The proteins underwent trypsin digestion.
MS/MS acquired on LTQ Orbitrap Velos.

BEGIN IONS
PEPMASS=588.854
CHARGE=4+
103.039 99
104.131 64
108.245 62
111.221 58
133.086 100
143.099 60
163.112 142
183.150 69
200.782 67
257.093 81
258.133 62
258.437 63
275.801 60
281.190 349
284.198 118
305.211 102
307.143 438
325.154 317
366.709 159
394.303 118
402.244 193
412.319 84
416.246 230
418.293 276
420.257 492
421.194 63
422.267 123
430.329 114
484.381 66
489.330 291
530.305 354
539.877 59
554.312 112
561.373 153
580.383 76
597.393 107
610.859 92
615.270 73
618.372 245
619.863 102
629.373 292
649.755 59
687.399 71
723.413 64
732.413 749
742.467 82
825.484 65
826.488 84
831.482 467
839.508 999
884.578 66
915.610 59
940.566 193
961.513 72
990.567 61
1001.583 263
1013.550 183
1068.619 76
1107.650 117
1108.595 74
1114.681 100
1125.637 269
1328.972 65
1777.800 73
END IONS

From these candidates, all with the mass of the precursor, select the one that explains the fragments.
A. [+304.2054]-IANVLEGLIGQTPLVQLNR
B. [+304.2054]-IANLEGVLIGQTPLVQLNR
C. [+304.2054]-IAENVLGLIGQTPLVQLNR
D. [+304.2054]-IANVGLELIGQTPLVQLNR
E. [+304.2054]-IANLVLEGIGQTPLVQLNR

The peptide is [+304.2054]-IAENVLGLIGQTPLVQLNR (C). Matched b and y fragment ions: 14 for A, 14 for B, 17 for C, 14 for D and 13 for E.

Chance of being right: 99%
Annotated peaks:
int LGL: 284.20
intact tag: 305.21
y3: 402.24
b1: 418.29
y7++: 420.26
b2: 489.33
y4: 530.31
y10-H2O++: 554.31
y11-H2O++: 610.86
b3: 618.37
y11++: 619.86
y5: 629.37
b4: 732.41
y6: 742.47
b5: 831.48
y7: 839.51
y8: 940.57
b7: 1001.58
y9: 1068.62
y10-NH3: 1108.60
b8: 1114.68
y10: 1125.64